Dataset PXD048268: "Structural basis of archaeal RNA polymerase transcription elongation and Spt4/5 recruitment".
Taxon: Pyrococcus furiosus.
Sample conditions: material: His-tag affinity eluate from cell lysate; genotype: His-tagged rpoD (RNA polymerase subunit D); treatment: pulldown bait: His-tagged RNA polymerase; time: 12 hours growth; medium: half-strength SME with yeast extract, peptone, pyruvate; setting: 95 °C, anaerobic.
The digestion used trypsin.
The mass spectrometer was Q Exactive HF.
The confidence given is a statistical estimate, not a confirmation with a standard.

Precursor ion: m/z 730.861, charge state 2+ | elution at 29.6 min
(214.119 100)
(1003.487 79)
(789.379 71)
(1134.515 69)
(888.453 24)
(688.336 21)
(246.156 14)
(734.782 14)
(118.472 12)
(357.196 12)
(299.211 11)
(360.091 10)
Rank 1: GGVIMDVTNAEQAR - 99%
Formula: C59H101N19O22S; Monoisotopic mass: 1459.7089 Da; Share of listed intensity explained: 87%; Protein match: Pyridoxal 5'-phosphate synthase subunit PdxS (pdxS, Q8U0Q6); Stretches of unproven order: G1-V3, N9-Q12, A13-R14
Assignments: [(246.156, "y2"), (688.336, "y6"), (789.379, "y7"), (888.453, "y8"), (1003.487, "y9"), (1134.515, "y10"), (214.119, "b3")]